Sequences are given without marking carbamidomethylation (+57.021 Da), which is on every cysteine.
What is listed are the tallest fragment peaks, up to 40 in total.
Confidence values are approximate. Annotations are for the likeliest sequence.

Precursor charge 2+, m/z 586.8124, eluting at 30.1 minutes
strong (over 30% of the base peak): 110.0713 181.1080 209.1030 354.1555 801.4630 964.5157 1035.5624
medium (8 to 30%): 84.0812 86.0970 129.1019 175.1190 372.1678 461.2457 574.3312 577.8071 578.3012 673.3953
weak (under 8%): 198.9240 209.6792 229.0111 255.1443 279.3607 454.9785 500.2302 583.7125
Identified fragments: y1+ +R (175.1190), y4+ +ANT (461.2457), y5+ +I (574.3312), y6+ +V (673.3953), y7+ +Q (801.4630), y8+ +Y (964.5157), y9+ +A (1035.5624), b2+ +HA (209.1030), b3+ +Y (372.1678), b4+ +Q (500.2302), b3-H2O+ (354.1555), a2+ (181.1080), precursor-H2O++ (577.8071), precursor-NH3++ (578.3012), immonium L/I (86.0970), immonium H (110.0713)
Leading candidate: HAYQVIANTR
Chance of being right: 0.99
Also possible: -
Modifications: none; Share of listed intensity explained: 90%; Protein match: Histidine ammonia-lyase (hutH, A0ABM5M2N5); Taxon: Bacillus atrophaeus; Neutral mass: 1171.610 Da; Residues whose order the peaks leave open: A7-T9

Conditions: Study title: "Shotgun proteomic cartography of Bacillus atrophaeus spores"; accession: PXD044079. The sample was sourced from Bacillus atrophaeus ATCC 9372. Recorded for this sample: strain: ATCC 9372; material: spores; extract: SDS-PAGE single band, trypsin digest. The sample was digested using trypsin. The measurements were made on Q Exactive HF.